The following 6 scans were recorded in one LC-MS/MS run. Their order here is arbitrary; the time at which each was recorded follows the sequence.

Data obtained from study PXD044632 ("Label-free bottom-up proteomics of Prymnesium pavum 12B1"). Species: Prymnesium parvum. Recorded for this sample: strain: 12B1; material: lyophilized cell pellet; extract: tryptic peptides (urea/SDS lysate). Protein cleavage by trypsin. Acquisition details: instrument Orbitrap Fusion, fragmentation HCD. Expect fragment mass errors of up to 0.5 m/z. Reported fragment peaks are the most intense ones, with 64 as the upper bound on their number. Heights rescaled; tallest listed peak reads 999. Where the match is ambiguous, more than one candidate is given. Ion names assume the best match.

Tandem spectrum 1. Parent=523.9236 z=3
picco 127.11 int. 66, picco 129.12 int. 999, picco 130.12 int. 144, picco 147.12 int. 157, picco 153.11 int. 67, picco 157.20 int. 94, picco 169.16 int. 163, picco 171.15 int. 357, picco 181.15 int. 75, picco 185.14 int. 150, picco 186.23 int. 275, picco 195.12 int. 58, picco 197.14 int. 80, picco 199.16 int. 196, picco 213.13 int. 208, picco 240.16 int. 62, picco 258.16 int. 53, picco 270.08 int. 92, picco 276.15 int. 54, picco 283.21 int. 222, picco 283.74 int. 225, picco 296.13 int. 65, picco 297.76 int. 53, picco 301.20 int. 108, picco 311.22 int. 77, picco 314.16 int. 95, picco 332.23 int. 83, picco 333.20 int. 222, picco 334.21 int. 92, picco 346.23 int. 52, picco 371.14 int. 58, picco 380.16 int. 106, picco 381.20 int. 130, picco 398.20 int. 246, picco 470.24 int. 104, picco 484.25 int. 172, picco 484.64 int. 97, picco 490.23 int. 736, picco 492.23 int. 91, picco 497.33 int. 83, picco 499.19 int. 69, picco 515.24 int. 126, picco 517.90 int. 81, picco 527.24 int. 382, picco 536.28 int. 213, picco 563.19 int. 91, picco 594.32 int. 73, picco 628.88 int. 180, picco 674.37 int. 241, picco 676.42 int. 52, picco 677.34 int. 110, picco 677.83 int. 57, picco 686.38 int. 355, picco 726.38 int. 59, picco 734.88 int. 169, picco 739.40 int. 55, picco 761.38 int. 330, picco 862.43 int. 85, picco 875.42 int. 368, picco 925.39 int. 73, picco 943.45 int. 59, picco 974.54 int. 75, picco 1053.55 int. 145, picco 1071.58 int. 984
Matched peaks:
147.12,y1
276.15,y2
333.20,y3
470.24,y4
527.24,y5
674.37,y6
761.38,y7
381.20,y7++
875.42,y8
974.54,y9
1071.58,y10
536.28,y10++
628.88,y12++
686.38,y13++
734.88,y14++
490.23,y14+++
199.16,b2
314.16,b3
371.14,b4
186.23,b4++
499.19,b5
129.12,y1-H2O
258.16,y2-H2O
1053.55,y10-H2O
181.15,b2-H2O
296.13,b3-H2O
171.15,a2
677.34,b7-H2O or y13-H2O++
517.90,prec-H2O+++
First choice: TPDGKPVNSFGHGEK
ID confidence: 99%
Also possible: none
Retention time: 19.5 min

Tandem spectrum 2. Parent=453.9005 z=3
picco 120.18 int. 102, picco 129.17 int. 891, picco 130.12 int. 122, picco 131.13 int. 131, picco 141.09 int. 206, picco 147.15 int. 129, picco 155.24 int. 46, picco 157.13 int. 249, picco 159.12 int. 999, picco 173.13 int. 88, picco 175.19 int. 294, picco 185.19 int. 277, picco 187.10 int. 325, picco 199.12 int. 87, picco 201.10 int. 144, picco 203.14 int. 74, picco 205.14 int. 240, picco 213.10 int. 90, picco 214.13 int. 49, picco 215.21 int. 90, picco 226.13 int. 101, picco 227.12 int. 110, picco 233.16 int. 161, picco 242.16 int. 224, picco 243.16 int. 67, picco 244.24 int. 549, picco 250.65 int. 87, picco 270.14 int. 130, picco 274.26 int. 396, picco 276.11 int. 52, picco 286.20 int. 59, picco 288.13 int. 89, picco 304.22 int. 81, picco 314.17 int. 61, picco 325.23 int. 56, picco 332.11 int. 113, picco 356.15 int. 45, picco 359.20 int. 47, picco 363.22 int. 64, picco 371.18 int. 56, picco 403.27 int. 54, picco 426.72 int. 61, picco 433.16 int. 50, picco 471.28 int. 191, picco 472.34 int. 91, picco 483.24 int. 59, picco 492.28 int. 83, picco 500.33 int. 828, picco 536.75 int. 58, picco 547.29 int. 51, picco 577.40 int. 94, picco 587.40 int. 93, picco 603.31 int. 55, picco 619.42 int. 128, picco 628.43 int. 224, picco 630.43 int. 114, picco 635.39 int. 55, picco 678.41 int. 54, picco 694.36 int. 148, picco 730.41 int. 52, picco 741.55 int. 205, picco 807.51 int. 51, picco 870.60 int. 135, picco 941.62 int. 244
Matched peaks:
175.19,y1
274.26,y2
403.27,y3
500.33,y4
628.43,y5
741.55,y6
371.18,y6++
870.60,y7
941.62,y8
471.28,y8++
536.75,y9++
587.40,y10++
187.10,b2
288.13,b3
619.42,b6
157.13,y1-H2O
483.24,y4-NH3
270.14,b3-H2O
159.12,a2
First choice: DATMAELKPEVR
ID confidence: 99%
Also possible: none
Retention time: 53.1 min

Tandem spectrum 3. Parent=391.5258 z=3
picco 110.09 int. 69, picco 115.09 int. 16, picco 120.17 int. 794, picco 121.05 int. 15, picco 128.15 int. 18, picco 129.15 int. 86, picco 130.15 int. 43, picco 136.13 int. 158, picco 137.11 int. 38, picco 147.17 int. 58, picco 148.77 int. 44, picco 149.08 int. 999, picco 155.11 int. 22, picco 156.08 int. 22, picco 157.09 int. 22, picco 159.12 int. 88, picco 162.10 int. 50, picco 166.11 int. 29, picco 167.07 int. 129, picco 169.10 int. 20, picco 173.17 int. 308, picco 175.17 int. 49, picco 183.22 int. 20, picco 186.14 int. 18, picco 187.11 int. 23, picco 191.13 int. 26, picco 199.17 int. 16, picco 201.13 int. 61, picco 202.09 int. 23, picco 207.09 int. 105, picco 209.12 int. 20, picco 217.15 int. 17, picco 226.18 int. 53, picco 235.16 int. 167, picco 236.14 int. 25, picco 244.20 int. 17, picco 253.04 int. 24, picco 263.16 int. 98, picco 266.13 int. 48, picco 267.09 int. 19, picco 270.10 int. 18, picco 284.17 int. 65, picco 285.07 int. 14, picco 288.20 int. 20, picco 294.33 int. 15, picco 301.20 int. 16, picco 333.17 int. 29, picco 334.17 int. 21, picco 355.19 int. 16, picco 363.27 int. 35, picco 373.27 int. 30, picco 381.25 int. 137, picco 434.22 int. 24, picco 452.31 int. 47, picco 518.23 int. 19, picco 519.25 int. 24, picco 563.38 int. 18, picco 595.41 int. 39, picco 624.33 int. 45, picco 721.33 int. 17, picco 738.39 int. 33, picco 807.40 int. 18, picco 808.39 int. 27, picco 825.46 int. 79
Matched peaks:
147.17,y1
381.25,y3
191.13,y3++
452.31,y4
624.33,y6
738.39,y7
825.46,y8
235.16,b2
129.15,y1-H2O
363.27,y3-H2O
808.39,y8-NH3
207.09,a2
110.09,imm(H)
120.17,imm(F)
First choice: FSLSNGDAPHK
ID confidence: 99%
Also possible: none
Retention time: 35.1 min

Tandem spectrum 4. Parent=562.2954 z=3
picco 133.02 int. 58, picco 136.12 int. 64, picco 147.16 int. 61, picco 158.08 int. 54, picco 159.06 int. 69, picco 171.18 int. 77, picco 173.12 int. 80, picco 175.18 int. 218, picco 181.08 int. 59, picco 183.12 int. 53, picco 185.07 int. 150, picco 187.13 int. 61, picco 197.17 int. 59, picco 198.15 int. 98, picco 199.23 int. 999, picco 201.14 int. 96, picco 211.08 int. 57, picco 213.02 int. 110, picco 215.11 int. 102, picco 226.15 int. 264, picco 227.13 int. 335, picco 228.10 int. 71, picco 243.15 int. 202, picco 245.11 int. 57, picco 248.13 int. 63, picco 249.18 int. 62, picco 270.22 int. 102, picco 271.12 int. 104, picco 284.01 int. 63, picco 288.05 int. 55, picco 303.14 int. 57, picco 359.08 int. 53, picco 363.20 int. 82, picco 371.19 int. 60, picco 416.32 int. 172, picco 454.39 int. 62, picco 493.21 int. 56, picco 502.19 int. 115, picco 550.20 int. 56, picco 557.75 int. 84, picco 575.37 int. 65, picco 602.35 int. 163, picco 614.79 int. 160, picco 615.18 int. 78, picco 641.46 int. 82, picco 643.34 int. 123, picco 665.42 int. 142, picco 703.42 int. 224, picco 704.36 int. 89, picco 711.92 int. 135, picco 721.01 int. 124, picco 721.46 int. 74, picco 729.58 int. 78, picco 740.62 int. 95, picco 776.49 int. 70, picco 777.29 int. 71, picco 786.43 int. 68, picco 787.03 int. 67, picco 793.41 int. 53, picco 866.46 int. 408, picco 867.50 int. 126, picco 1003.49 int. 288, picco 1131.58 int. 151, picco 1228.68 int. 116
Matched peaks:
175.18,y1
416.32,y4
602.35,y5
703.42,y6
866.46,y7
1003.49,y8
502.19,y8++
1131.58,y9
1228.68,y10
614.79,y10++
786.43,y13++
227.13,b2
158.08,y1-NH3
270.22,y2-H2O
271.12,y2-NH3
721.01,y12-H2O++
199.23,a2
557.75,y9-NH3++ or y9-H2O++
665.42,y11++ or b6-NH3
136.12,imm(Y)
159.06,imm(W)
704.36,y6 M+1
867.50,y7 M+1
First choice: LLETPQHYTWGALR
ID confidence: 99%
Also possible: none
Retention time: 81.3 min

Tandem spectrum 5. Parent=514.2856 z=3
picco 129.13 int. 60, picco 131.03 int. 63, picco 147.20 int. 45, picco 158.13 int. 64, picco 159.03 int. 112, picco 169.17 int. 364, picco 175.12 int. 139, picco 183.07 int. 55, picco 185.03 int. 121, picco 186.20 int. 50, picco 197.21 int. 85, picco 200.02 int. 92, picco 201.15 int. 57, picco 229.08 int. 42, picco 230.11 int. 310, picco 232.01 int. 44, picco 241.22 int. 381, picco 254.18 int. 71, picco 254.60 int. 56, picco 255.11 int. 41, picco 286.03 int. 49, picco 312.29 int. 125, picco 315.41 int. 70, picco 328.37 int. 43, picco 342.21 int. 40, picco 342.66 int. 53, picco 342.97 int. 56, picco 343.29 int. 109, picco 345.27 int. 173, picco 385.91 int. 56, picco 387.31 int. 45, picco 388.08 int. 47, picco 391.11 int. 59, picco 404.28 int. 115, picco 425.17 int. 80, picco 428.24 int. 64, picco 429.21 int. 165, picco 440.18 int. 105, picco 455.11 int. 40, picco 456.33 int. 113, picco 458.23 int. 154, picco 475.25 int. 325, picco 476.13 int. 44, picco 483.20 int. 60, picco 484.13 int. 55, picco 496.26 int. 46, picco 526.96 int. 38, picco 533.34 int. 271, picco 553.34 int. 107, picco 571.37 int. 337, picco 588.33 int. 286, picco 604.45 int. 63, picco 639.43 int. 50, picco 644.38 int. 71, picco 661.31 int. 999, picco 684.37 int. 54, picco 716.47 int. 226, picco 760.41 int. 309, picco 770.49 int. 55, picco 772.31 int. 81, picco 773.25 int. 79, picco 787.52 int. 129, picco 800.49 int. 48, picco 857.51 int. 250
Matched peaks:
175.12,y1
345.27,y3
533.34,y5
604.45,y6
661.31,y7
760.41,y8
857.51,y9
429.21,y9++
159.03,b2
230.11,b3
343.29,b4
456.33,b5
571.37,b6
158.13,y1-NH3
458.23,y4-H2O
644.38,y7-NH3
553.34,b6-H2O
131.03,a2
First choice: TGAIIDIPVGAGMLGR
ID confidence: 99%
Also possible: none
Retention time: 104.1 min

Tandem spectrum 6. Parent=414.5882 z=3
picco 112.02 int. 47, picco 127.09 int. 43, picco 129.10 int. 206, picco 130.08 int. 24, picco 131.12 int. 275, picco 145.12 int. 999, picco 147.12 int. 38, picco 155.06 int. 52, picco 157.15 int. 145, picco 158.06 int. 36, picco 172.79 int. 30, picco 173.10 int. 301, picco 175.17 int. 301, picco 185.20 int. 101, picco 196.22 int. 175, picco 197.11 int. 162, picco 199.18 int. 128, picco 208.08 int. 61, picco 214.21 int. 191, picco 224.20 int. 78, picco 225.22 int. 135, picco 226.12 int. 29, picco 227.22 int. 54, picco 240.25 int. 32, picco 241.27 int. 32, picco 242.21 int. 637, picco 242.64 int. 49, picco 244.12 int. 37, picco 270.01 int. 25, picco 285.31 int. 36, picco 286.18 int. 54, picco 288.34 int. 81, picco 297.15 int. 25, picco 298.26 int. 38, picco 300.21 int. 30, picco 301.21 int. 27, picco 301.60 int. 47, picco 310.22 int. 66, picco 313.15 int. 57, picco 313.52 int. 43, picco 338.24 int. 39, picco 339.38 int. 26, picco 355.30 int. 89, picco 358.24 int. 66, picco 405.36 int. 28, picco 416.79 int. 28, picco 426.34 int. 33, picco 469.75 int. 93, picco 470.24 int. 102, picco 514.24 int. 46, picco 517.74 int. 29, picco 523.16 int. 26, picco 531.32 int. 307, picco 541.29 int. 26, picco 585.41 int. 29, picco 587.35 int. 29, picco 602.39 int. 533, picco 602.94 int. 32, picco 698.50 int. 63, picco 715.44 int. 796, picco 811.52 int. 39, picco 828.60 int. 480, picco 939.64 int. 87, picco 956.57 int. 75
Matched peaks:
175.17,y1
288.34,y2
531.32,y4
602.39,y5
715.44,y6
358.24,y6++
828.60,y7
956.57,y8
173.10,b2
286.18,b3
157.15,y1-H2O
811.52,y7-NH3
939.64,y8-NH3
155.06,b2-H2O
145.12,a2
469.75,y8-H2O++ or b9-NH3++
First choice: TALQILADKLR
ID confidence: 99%
Also possible: none
Retention time: 84.7 min